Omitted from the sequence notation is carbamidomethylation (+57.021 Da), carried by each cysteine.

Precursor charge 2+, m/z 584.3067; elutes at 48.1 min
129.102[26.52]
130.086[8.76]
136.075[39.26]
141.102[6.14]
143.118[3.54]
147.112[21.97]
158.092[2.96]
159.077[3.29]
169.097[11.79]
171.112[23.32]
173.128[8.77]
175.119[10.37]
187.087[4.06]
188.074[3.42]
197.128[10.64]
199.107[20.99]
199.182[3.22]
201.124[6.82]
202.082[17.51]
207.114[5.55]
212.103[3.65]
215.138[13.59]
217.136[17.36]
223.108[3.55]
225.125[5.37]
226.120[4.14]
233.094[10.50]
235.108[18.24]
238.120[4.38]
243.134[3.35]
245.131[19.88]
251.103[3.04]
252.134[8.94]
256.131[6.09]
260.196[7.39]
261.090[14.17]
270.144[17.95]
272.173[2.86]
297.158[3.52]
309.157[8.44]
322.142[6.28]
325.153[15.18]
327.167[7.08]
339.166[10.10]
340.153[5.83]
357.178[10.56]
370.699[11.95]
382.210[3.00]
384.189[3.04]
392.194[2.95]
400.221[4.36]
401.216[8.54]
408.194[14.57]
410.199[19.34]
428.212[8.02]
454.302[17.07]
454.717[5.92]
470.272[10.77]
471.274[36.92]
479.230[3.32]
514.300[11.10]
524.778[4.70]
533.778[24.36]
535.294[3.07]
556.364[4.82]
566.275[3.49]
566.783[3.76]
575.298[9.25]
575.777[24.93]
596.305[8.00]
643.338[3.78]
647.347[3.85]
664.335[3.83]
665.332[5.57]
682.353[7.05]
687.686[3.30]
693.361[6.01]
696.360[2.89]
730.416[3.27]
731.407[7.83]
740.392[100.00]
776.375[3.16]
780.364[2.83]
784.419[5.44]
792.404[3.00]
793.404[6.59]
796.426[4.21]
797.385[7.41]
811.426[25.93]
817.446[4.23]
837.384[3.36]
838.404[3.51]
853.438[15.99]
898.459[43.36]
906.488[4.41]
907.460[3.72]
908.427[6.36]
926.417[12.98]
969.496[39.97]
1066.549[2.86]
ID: TPASAPELPER
Match confidence: 90%
Modified residues: none; Formula: C50H82N14O18; Mass error: +4.9 ppm; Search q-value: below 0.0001; Measured neutral mass: 1166.599 Da; Residues the ladder does not order: P9-E10
Peaks accounted for: 175.119 [y1] | 401.216 [y3] | 514.300 [y4] | 643.338 [y5] | 740.392 [y6] | 370.699 [y6^2+] | 811.426 [y7] | 898.459 [y8] | 969.496 [y9] | 1066.549 [y10] | 533.778 [y10^2+] | 199.107 [b2] | 270.144 [b3] | 357.178 [b4] | 428.212 [b5] | 158.092 [y1-NH3] | 384.189 [y3-NH3] | 524.778 [y10-H2O^2+] | 252.134 [b3-H2O] | 339.166 [b4-H2O] | 410.199 [b5-H2O] | 171.112 [a2] | 575.298 [parent-H2O^2+] | 327.167 [internal-PASA]

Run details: The sample originates from Cricetulus griseus. Sample conditions: strain: CHO-K1 (monoclonal antibody producing); material: cells; medium: SFM-II; treatment: temperature shift to 31 °C. The protease used was trypsin. Fragmentation by HCD; spectra measured on Orbitrap Eclipse.